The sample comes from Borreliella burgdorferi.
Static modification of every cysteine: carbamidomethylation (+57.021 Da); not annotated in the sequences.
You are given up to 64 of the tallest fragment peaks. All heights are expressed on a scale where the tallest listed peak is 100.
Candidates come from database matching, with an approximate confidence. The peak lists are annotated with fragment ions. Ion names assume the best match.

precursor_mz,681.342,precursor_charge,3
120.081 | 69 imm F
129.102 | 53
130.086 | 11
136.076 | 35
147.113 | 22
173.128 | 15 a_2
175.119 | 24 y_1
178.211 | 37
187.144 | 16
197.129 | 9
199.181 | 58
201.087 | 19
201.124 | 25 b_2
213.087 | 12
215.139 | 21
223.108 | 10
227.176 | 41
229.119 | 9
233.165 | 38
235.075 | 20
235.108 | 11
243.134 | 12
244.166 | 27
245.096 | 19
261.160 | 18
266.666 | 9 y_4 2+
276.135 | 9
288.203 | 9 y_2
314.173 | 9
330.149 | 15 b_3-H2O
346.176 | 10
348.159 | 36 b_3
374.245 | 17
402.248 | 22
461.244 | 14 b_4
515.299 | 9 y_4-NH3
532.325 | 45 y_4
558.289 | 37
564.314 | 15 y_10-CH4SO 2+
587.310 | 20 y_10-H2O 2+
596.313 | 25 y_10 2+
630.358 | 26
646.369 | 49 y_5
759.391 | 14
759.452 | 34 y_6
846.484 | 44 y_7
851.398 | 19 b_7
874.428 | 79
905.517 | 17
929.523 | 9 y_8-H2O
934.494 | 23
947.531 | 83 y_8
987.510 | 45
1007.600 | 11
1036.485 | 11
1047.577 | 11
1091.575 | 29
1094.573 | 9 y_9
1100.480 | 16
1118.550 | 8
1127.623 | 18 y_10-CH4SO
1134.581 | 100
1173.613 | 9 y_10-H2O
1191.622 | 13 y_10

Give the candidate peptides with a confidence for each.
ISM(ox)IFQDPM(ox)TSLNPFLR (99%)